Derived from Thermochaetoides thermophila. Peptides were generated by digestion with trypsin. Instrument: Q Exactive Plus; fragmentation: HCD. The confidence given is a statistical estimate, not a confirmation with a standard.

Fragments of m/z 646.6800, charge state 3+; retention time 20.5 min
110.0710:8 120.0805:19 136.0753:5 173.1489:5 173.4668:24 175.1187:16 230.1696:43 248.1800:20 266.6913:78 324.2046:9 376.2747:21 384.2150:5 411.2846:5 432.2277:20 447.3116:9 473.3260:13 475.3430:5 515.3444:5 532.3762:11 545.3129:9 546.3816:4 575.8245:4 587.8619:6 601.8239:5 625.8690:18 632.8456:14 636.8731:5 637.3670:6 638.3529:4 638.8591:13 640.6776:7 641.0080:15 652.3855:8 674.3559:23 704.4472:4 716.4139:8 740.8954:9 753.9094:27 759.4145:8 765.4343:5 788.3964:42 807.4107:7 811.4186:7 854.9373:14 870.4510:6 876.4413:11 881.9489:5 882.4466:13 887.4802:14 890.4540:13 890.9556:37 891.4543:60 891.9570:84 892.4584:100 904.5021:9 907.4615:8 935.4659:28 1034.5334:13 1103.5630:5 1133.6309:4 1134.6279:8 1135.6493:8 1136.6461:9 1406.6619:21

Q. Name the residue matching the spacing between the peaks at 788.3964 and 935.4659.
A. The observed gap, 147.0695, agrees with the residue mass of phenylalanine (F), 147.0684.

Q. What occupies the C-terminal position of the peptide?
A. R, arginine.

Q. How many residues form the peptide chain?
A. Residues: 12.

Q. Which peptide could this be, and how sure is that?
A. [TMT6plex]-SDLENFVQEDK[TMT6plex]R
Certainty: near certain
Other contenders: -

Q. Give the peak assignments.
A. 266.6913 [y2^2], 230.1696 [whole tag], 788.3964 [b5], 935.4659 [b6], 753.9094 [y10^2], 674.3559 [b4], 1406.6619 [b10], 432.2277 [b2], 120.0805 [F immonium], 175.1187 [y1], 641.0080 [p-NH3^3], 632.8456 [y8^2], 887.4802 [y5-NH3], 1034.5334 [b7], 532.3762 [y2], 324.2046 [y3^2], 904.5021 [y5], 545.3129 [b3], 759.4145 [y4-NH3], 811.4186 [y11^2], 640.6776 [p-H2O^3], 515.3444 [y2-NH3], 575.8245 [y7^2]

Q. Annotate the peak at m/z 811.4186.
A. The annotation at m/z 811.4186 is y11^2, which stands for the last 11 residues (DLENFVQEDKR), charge 2+.

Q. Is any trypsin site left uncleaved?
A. 1; cleavage was missed after K11.

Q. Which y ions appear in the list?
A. y1, y2, y3, y5, y7, y8, y10 and y11.

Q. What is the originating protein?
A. Genetic interactor of prohibitins 3, mitochondrial (CTHT_0008650, G0S041, Chaetomium thermophilum), residues 459 to 470.